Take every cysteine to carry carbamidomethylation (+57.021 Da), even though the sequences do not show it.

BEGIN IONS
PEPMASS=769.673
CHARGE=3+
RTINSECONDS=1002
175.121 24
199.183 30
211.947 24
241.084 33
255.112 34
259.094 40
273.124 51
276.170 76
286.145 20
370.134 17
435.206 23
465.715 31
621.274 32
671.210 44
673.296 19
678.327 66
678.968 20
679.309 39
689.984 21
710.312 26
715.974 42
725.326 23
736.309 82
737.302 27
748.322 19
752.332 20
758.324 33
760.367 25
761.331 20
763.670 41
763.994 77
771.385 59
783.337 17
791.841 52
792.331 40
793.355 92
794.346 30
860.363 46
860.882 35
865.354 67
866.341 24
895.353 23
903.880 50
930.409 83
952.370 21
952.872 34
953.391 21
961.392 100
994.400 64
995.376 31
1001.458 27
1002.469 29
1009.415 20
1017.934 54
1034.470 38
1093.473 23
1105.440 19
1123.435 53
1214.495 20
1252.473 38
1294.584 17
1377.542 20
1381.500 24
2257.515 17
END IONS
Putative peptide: GSQIDSHSSNSNYHDSWETR
Assignment confidence: 99%
Other candidates: none
Modified residues: none
Calculated mass: 2305.9584 Da
Share of listed intensity explained: 47%
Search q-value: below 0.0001
Source protein: Zinc finger CCCH domain-containing protein 13 (ZC3H13, Q5T200)
Taxon: Homo sapiens
Measured neutral mass: 2305.997 Da
Peak labels: 175.12 [y1], 276.17 [y2], 678.33 [y5], 793.36 [y6], 930.41 [y7], 465.72 [y7²⁺], 1093.47 [y8], 748.32 [y12²⁺], 791.84 [y13²⁺], 860.36 [y14²⁺], 903.88 [y15²⁺], 961.39 [y16²⁺], 1017.93 [y17²⁺], 273.12 [b3], 725.33 [b7], 1214.50 [b12], 783.34 [y13-NH3²⁺], 895.35 [y15-NH3²⁺], 952.37 [y16-H2O²⁺], 952.87 [y16-NH3²⁺], 1009.42 [y17-NH3²⁺], 255.11 [b3-H2O], 794.35 [b8-H2O], 763.67 [p-H2O³⁺], 763.99 [p-NH3³⁺]

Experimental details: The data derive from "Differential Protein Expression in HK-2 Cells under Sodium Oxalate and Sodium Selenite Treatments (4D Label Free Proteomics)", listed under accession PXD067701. The sample was sourced from Homo sapiens. The peptides come from proteins digested with trypsin. The instrument in this experiment was Q Exactive; ions were fragmented by HCD.